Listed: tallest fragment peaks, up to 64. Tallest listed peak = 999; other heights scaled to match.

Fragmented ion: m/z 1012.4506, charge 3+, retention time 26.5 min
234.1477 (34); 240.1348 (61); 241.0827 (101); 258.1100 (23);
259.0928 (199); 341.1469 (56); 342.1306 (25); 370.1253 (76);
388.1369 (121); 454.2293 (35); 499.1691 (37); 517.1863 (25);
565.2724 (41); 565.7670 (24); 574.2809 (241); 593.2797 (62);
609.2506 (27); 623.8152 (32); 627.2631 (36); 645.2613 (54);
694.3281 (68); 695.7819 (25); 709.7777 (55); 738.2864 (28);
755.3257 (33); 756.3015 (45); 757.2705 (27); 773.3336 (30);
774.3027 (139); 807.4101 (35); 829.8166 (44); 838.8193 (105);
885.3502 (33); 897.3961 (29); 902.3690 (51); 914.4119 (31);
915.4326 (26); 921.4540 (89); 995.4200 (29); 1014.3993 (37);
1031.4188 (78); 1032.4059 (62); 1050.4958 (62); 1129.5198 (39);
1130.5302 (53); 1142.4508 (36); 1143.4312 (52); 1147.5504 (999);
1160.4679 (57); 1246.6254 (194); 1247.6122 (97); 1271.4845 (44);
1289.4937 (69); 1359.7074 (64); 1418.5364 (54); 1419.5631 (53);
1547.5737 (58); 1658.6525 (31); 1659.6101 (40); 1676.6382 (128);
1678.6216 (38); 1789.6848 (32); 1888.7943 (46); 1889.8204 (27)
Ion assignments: y2 +SK (234.1477), y5 +TEE (593.2797), y6 +T (694.3281), y7 +L (807.4101), y8 +N (921.4540), y9 +E (1050.4958), y10 +P (1147.5504), y10^2+ (574.2809), y11 +V (1246.6254), y11^2+ (623.8152), y12 +I (1359.7074), b6 (773.3336), b7 +E (902.3690), b8 +E (1031.4188), b9 +E (1160.4679), b10 +E (1289.4937), b11 +E (1418.5364), b11^2+ (709.7777), b12 +E (1547.5737), b12^2+ (774.3027), b13 +E (1676.6382), b13^2+ (838.8193), b15 +IV (1888.7943), y10-NH3 (1130.5302), y10-H2O^2+ (565.2724), y10-NH3^2+ (565.7670), b2-H2O (240.1348), b5-H2O (627.2631), b6-H2O (755.3257), b6-NH3 (756.3015), b7-NH3 (885.3502), b8-NH3 (1014.3993), b9-H2O (1142.4508), b9-NH3 (1143.4312), b10-H2O (1271.4845), b13-NH3 (1659.6101), b13-H2O^2+ (829.8166), int(EE-H2O) (241.0827), int(EQ) (258.1100), int(EE) (259.0928), int(PEN) (341.1469), int(EEE-H2O) (370.1253), int(EEE) (388.1369), int(PENL) (454.2293)
Candidate peptides:
1) EKEEEQEEEEEEEIVPENLTTEESK [0.99]
Molecular formula: C124H195N29O59
Theoretical neutral mass: 3034.3150 Da
Explained intensity: 84%
Bond coverage: 16 of 24
Neutral mass: 3034.330 Da
Stretches of unproven order: E1-Q6, T21-E23, S24-K25

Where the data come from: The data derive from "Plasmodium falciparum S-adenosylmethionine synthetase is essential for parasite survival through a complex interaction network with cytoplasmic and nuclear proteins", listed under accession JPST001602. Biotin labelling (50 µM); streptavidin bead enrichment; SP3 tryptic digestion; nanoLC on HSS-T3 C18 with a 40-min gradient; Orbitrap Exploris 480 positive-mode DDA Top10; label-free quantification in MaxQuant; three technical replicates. The protease used was trypsin. For these spectra the fragmentation method was HCD.